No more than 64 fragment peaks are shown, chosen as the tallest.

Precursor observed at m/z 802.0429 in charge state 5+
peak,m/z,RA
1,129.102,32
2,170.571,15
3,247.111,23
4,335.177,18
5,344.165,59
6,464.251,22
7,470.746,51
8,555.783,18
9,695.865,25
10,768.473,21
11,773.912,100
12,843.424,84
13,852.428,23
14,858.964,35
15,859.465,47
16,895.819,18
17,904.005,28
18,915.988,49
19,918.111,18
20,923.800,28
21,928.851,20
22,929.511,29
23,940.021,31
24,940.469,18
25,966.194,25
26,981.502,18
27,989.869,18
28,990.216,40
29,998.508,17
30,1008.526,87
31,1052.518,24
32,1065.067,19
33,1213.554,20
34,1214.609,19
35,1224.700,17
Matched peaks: 129.102 y1-18, 335.177 y3, 464.251 y12(3+), 470.746 b9(2+), 695.865 y12(2+), 773.912 y14(2+), 843.424 b8, 858.964 y16(2+), 859.465 y16(2+) M+1, 904.005 b17(2+), 915.988 y17(2+), 940.469 b9, 966.194 y28(3+), 989.869 y29(3+), 1008.526 y20(2+), 1065.067 y21(2+)
Suggested sequence: KVNGESLDPVALVEKLNALGGANGIGVVDMVENRLVGMK
Probability correct: 0.90
Modified residues: none
Elemental formula: C173H297N49O55S2
Share of listed intensity explained: 59%
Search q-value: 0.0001

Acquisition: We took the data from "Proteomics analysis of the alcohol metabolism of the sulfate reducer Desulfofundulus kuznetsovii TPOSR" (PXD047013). The biological source of the sample is Desulfofundulus sp. TPOSR. Conditions of this sample: strain: TPOSR (DSM 110707); genome: GCF_011393055.1; material: cells; treatment: lactate (20 mM) as electron donor; time: mid-exponential phase. The peptides come from proteins digested with trypsin. The spectra come from Orbitrap Exploris 480, and fragmentation was by HCD.